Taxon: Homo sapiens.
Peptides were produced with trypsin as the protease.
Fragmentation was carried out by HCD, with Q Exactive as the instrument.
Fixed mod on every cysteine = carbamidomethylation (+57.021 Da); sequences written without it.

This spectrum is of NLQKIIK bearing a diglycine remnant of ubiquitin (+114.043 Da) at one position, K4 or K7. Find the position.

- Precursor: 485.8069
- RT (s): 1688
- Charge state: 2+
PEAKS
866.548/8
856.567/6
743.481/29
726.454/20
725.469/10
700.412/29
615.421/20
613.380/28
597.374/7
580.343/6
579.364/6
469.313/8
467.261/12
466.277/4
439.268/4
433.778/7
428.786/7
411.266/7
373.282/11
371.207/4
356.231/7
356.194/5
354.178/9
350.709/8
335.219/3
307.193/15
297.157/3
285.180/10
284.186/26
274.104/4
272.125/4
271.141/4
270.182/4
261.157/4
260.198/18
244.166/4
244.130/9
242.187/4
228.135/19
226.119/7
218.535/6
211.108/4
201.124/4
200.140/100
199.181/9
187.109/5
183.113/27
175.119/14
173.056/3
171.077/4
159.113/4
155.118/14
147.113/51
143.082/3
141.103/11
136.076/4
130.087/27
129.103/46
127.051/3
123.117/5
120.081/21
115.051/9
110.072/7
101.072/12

Result: site K4, NLQK[GG]IIK. When tested against y1 at 147.113, y2 at 260.198 and y3 at 373.282, the placement at K4 holds and the placement at K7 does not.

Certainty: confident, 99%
Ion assignments: y1 (147.11), y2 (260.20), y3 (373.28), y4 (615.42), y5 (743.48), y6 (856.57), y6++ (428.79), b2 (228.14), b3 (356.19), y1-H2O (129.10), y1-NH3 (130.09), y2-H2O (242.19), y5-NH3 (726.45), b2-NH3 (211.11), a2 (200.14), internal-K[GG]II (469.31), internal-LQK[GG]I (597.37), imm. Q (101.07)